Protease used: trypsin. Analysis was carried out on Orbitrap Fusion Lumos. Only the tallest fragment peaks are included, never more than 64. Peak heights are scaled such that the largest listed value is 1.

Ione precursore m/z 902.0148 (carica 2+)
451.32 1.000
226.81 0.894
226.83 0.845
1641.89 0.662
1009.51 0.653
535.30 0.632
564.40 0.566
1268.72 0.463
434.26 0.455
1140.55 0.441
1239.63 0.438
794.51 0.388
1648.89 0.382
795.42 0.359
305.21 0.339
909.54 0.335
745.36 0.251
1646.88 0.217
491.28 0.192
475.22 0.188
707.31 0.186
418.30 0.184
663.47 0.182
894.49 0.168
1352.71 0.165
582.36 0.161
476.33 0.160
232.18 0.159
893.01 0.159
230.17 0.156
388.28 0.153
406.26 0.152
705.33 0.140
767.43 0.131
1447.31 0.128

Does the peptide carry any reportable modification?
Affirmative: a TMTpro tag on the N-terminus and a TMTpro tag on K10.

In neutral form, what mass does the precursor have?
It comes to 1802.015 Da, via (m/z − 1.00728) × 2.

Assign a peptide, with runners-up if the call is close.
1. [TMTpro]-ETPYVDMVLK[TMTpro] (prob. 99%)

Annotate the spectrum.
m/z 451.32: y1
m/z 1009.51: b6
m/z 535.30: b2
m/z 564.40: y2
m/z 1268.72: y8
m/z 434.26: b1
m/z 1140.55: b7
m/z 1239.63: b8
m/z 794.51: y4
m/z 795.42: b4
m/z 305.21: cleaved tag
m/z 909.54: y5
m/z 475.22: internal PYVD
m/z 663.47: y3
m/z 894.49: b5
m/z 1352.71: b9
m/z 893.01: p-H2O(2+)
m/z 406.26: a1
m/z 705.33: internal PYVDMV